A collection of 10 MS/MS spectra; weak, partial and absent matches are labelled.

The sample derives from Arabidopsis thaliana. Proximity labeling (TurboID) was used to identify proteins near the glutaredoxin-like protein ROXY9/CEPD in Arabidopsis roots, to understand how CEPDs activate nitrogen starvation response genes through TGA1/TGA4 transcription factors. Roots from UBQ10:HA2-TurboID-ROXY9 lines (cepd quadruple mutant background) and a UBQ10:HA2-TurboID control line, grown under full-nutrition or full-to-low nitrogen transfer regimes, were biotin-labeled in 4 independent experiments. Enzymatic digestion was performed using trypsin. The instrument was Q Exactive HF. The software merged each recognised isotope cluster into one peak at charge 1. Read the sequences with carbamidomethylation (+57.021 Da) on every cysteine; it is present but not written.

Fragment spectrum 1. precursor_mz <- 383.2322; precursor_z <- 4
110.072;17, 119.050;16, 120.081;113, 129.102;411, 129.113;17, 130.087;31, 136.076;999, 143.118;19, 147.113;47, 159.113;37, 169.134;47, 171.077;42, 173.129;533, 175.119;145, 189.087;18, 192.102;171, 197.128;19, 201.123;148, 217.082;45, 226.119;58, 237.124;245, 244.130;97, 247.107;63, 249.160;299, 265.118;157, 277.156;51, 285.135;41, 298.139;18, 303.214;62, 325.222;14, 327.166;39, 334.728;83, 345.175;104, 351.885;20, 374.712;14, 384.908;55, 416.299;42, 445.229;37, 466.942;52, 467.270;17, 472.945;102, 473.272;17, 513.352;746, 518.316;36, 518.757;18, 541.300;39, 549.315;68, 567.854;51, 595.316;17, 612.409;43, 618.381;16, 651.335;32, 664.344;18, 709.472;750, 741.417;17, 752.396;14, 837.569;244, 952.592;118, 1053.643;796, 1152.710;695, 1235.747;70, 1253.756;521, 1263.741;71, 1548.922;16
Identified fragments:
  175.119 y1 +R
  303.214 y2 +K
  416.299 y3 +I
  513.352 y4 +P
  709.472 y6 +PV
  837.569 y7 +K
  952.592 y8 +D
  1053.643 y9 +T
  351.885 y9³⁺
  1152.710 y10 +V
  384.908 y10³⁺
  1253.756 y11 +T
  472.945 y12³⁺ +Y
  277.156 b2 +LY
  518.316 y9-H2O²⁺
  567.854 y10-H2O²⁺
  1235.747 y11-H2O
  618.381 y11-H2O²⁺
  249.160 a2
  169.134 internal PV-CO
  173.129 internal TV-CO
  189.087 internal TD-CO
  197.128 internal PV
  201.123 internal TV
  217.082 internal TD
  237.124 internal YT-CO
  244.130 internal DK
  247.107 internal YT-H2O
  265.118 internal YT
  325.222 internal KPV
  327.166 internal TDK-H2O
  345.175 internal TDK
  129.113 imm(R)
  136.076 imm(Y)
Rank 1: LYTVTDKPVPIKR (99%)
Molecular formula: C71H120N18O19; Precursor neutral mass: 1528.900 Da; Residues the ladder does not order: P8-V9

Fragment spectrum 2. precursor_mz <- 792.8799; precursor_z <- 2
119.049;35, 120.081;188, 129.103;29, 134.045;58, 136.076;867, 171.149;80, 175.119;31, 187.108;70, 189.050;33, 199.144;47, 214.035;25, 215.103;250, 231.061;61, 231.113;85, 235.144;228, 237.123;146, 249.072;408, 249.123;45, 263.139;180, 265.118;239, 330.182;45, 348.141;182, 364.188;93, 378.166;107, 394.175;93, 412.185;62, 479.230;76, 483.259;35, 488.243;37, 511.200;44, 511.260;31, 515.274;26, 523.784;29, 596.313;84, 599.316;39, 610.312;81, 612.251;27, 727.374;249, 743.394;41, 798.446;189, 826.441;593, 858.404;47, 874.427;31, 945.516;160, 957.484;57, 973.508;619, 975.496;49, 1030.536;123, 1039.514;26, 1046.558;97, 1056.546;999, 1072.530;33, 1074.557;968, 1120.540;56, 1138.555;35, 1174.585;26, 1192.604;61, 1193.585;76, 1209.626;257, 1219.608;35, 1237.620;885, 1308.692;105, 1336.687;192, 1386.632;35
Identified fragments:
  134.045 y1 +D
  249.072 y2 +D
  348.141 y3 +V
  511.200 y4 +Y
  612.251 y5 +T
  199.144 b2 +VV
  599.316 b5 +DRE
  727.374 b6 +Q
  364.188 b6²⁺
  826.441 b7 +V
  973.508 b8 +F
  1074.557 b9 +T
  1237.620 b10 +Y
  1336.687 b11 +V
  231.061 y2-H2O
  1056.546 b9-H2O
  1219.608 b10-H2O
  610.312 b10-H2O²⁺
  171.149 a2
  798.446 a7
  945.516 a8
  1046.558 a9
  1209.626 a10
  1308.692 a11
  187.108 internal VD-CO
  215.103 internal VD
  231.113 internal FT-H2O
  235.144 internal YV-CO
  237.123 internal TY-CO
  249.123 internal FT
  263.139 internal YV
  265.118 internal TY
  378.166 internal YVD
  394.175 internal FTY-H2O
  412.185 internal FTY
  120.081 imm(F)
  136.076 imm(Y)
Rank 1: VVDREQVFTYVDD (99%)
Molecular formula: C70H105N17O25; Precursor neutral mass: 1583.745 Da; Residues the ladder does not order: D3-E5

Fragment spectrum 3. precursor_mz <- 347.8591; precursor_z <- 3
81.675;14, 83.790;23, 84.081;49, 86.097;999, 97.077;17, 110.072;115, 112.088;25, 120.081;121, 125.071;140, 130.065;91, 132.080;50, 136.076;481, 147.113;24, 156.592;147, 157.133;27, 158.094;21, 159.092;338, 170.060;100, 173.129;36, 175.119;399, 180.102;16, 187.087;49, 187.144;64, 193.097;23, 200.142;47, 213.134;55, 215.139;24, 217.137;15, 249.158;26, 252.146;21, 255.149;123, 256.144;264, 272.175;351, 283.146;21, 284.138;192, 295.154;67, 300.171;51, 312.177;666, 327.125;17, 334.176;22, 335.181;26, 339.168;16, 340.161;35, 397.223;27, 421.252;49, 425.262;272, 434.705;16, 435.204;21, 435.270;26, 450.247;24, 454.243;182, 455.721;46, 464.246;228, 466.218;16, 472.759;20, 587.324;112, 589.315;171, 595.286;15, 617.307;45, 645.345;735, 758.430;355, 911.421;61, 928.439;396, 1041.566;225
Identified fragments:
  175.119 y1 +R
  312.177 y2 +H
  156.592 y2²⁺
  425.262 y3 +I
  213.134 y3²⁺
  645.345 y5 +GY
  758.430 y6 +L
  472.759 y7²⁺ +W
  284.138 b2 +PW
  397.223 b3 +L
  454.243 b4 +G
  617.307 b5 +Y
  158.094 y1-NH3
  295.154 y2-NH3
  464.246 y7-NH3²⁺
  256.144 a2
  589.315 a5
  1041.566 p
  272.175 internal WL-CO
  300.171 internal WL
  334.176 internal LGY
  86.097 imm(L/I)
  110.072 imm(H)
  112.088 imm(R-NH3)
  136.076 imm(Y)
  159.092 imm(W)
Rank 1: PWLGYIHR (99%)
Molecular formula: C51H72N14O10; Precursor neutral mass: 1040.555 Da; Residues the ladder does not order: none

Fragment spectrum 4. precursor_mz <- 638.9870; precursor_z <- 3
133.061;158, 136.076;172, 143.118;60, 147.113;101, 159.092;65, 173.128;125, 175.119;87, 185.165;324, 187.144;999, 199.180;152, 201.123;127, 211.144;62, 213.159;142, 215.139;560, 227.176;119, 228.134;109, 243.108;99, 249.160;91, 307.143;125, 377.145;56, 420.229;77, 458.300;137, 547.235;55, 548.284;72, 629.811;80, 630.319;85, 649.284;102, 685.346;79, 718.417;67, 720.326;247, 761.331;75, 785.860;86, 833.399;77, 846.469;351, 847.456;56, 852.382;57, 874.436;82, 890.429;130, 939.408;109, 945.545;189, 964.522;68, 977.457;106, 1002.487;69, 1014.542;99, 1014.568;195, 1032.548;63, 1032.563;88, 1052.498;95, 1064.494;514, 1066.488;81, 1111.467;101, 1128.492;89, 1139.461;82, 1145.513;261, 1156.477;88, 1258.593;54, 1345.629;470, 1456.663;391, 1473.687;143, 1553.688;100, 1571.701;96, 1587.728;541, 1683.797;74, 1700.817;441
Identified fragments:
  147.113 y1 +K
  307.143 y2 +C
  420.229 y3 +L
  548.284 y4 +Q
  685.346 y5 +H
  1145.513 y8 +NW[+31.9898]Q
  1258.593 y9 +L
  629.811 y9²⁺
  1345.629 y10 +S
  1473.687 y11 +Q
  1587.728 y12 +N
  1700.817 y13 +I
  215.139 b2 +TL
  1128.492 y8-NH3
  1456.663 y11-NH3
  785.860 y12-NH3²⁺
  1683.797 y13-NH3
  187.144 a2
  173.128 internal SL-CO
  199.180 internal LI-CO
  201.123 internal SL
  227.176 internal LI
  228.134 internal IN
  243.108 internal NQ
  159.092 imm(W)
Rank 1: TLINQSLNW[+31.9898]QHQLCK (85%)
Molecular formula: C82H131N25O26S; Precursor neutral mass: 1913.939 Da; Residues the ladder does not order: T1-L2, N8-Q10

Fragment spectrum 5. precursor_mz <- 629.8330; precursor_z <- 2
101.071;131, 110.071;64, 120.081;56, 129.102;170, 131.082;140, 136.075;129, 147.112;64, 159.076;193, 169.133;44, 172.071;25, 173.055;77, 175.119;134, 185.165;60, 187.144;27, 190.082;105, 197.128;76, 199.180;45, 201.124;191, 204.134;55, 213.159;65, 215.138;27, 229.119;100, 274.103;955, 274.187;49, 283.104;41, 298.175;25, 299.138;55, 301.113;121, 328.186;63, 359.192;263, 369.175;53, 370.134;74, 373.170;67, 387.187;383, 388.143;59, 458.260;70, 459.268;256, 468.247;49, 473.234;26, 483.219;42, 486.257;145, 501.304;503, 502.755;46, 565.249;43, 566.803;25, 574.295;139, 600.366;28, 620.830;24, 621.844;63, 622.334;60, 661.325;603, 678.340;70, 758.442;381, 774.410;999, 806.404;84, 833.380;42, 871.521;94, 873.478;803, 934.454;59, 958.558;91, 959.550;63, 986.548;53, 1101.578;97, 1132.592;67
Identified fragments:
  147.112 y1 +K
  204.134 y2 +G
  501.304 y5 +PVT
  600.366 y6 +V
  758.442 y8 +GT
  871.521 y9 +L
  958.558 y10 +S
  173.055 b2 +N[+0.9840]G
  301.113 b3 +Q
  388.143 b4 +S
  129.102 y1-H2O
  283.104 b3-H2O
  370.134 b4-H2O
  483.219 b5-H2O
  620.830 p-H2O²⁺
  101.071 imm(Q)
Rank 1: N[+0.9840]GQSLGTVPVTGK (98%)
Molecular formula: C53H91N15O20; Precursor neutral mass: 1257.651 Da; Residues the ladder does not order: N1-G2, G6-T7, P9-T11

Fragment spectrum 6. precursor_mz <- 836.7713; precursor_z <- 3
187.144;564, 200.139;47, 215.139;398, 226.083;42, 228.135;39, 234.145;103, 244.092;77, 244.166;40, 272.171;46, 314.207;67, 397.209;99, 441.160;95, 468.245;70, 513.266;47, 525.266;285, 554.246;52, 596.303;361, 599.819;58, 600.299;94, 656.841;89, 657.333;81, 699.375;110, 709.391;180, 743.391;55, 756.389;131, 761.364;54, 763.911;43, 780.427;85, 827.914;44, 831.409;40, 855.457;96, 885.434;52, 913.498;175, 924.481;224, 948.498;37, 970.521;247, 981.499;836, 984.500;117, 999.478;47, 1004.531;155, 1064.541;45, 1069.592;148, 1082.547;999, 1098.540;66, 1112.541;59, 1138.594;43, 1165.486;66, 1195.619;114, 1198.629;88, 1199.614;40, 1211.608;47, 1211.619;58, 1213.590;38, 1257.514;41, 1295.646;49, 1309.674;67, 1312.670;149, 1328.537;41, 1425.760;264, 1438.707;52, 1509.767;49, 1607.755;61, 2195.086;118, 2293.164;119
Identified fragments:
  600.299 y4
  657.333 y5 +G
  1199.614 y10
  1312.670 y11 +I
  656.841 y11²⁺
  468.245 b4
  596.303 b5 +Q
  1295.646 y11-NH3
  948.498 y17-NH3²⁺
Rank 1: KQ[-17.0265]DLQGFSIPVILVENSGRCHK (25%) / KQDLQ[-17.0265]GFSIPVILVENSGRCHK (10%)
The fragments leave the site open.
Precursor neutral mass: 2507.292 Da

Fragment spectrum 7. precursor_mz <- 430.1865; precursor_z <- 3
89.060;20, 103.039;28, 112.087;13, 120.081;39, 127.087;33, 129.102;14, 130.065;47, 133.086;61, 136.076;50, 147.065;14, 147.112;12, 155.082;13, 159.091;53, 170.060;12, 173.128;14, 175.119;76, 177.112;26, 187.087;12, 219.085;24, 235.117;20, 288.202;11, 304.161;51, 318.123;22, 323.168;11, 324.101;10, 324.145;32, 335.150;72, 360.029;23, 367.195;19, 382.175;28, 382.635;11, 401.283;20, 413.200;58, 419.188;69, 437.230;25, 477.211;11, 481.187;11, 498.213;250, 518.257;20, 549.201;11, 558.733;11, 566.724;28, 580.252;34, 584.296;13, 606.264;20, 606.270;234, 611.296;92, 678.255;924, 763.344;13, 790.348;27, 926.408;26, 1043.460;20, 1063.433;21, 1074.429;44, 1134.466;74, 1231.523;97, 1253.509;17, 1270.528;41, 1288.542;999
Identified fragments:
  175.119 y1 +R
  335.150 y2 +C
  498.213 y3 +Y
  611.296 y4 +I
  382.635 y5²⁺ +D[+37.9469]
  1063.433 y7 +LW
  1134.466 y8 +A
  1231.523 y9 +P
  155.082 b2 +GP
  678.255 b6
  318.123 y2-NH3
  481.187 y3-NH3
  558.733 y8-H2O²⁺
  127.087 a2
  1288.542 p
  324.101 internal YC
  112.087 imm(R-NH3)
  136.076 imm(Y)
  159.091 imm(W)
Rank 1: GPALWDIYCR and a calcium ion in place of two protons (+37.947 Da), position not fixed by the fragments (90%)
Precursor neutral mass: 1287.538 Da

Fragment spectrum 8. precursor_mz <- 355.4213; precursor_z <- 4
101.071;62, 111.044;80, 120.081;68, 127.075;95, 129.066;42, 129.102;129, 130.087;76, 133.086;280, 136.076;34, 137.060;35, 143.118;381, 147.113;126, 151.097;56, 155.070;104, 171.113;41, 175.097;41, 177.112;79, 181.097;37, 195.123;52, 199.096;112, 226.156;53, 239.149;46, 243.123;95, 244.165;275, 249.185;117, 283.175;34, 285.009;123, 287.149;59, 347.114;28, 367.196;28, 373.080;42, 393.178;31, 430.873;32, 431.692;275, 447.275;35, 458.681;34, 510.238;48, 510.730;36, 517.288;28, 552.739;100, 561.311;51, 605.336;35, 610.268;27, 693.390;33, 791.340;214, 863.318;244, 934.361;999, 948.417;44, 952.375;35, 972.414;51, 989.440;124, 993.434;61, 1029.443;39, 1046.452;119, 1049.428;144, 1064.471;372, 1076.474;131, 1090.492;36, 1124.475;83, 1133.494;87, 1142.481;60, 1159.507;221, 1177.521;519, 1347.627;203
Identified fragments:
  147.113 y1 +K
  244.165 y2 +P
  393.178 y6²⁺
  989.440 y8 +GF
  1090.492 y9 +T
  1177.521 y10 +S
  1347.627 y12 +GI
  129.066 b2 +AG
  934.361 b9
  129.102 y1-H2O
  130.087 y1-NH3
  226.156 y2-H2O
  972.414 y8-NH3
  1159.507 y10-H2O
  1029.443 b10-H2O
  101.071 a2
  120.081 imm(F)
Rank 1: AGISTGFFDLQPK and a calcium ion in place of two protons (+37.947 Da), position not fixed by the fragments (90%)
Precursor neutral mass: 1417.656 Da

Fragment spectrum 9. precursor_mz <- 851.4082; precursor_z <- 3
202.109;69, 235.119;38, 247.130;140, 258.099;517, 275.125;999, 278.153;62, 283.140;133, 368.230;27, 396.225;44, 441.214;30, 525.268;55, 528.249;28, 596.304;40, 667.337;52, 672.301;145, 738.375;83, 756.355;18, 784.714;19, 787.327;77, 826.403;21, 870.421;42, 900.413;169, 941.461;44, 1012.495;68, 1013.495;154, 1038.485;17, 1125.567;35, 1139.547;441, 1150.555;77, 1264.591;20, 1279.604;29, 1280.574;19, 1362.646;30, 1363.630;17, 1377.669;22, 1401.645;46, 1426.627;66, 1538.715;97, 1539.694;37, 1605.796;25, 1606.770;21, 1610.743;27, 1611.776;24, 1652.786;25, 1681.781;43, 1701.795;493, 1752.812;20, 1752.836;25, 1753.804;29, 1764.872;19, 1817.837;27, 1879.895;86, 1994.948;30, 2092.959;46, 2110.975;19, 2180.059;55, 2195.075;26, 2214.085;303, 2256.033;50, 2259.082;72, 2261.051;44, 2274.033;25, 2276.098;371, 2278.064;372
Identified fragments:
  278.153 y2 +MK
  441.214 y3 +Y
  528.249 y4 +S
  672.301 y6 +GS
  787.327 y7 +D
  900.413 y8 +L
  1013.495 y9 +I
  1150.555 y10 +H
  1279.604 y11 +E
  1426.627 y12 +M[+15.9949]
  1539.694 y13 +I
  1610.743 y14 +A
  1681.781 y15 +A
  1752.836 y16 +A
  1994.948 y18 +IE
  2180.059 y20 +GQ
  275.125 b2 +HH
  870.421 b8
  941.461 b9 +A
  1012.495 b10 +A
  1125.567 b11 +I
  1401.645 b13 +M[+15.9949]E
  1538.715 b14 +H
  826.403 b15²⁺ +I
  1764.872 b16 +L
  1879.895 b17 +D
  2110.975 b20 +GSS
  2274.033 b21 +Y
  2259.082 y21-H2O
  2092.959 b20-H2O
  2256.033 b21-H2O
  247.130 a2
  235.119 internal HP
  283.140 internal PGQ
  396.225 internal PGQI
  525.268 internal PGQIE
  596.304 internal PGQIEA
Rank 1: HHPGQIEAAAIM[+15.9949]EHILDGSSYMK with an M+1 precursor (99%)
Molecular formula: C110H171N31O35S2; Precursor neutral mass: 2551.203 Da (M+1 peak); Residues the ladder does not order: G4-Q5, I6-E7, G18-S19, M22-K23

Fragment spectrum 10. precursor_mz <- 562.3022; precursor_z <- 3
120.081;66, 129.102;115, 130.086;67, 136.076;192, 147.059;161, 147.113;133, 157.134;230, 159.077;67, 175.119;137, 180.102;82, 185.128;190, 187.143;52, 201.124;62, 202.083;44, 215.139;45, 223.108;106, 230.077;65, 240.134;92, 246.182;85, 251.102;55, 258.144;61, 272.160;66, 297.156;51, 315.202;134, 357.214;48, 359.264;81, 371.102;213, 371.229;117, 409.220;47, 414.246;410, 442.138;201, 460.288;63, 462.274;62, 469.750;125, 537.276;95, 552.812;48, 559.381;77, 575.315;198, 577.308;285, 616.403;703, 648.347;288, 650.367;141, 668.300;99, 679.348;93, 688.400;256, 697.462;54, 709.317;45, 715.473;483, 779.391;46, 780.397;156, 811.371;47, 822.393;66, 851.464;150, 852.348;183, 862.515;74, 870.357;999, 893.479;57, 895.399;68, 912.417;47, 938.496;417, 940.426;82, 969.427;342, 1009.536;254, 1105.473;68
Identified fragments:
  147.113 y1 +K
  246.182 y2 +V
  359.264 y3 +I
  559.381 y5 +TV
  616.403 y6 +G
  715.473 y7 +V
  668.300 b7
  870.357 b9 +SD
  969.427 b10 +V
  130.086 y1-NH3
  697.462 y7-H2O
  852.348 b9-H2O
  129.102 a2
  240.134 internal VGT-H2O
  258.144 internal VGT
  357.214 internal VVGT
  371.229 internal GTVI
Rank 1: VGSHSAESDVVGTVIVK with an M+1 precursor (99%)
Molecular formula: C72H122N20O26; Precursor neutral mass: 1683.885 Da (M+1 peak); Residues the ladder does not order: V1-E7, S8-D9, T13-V14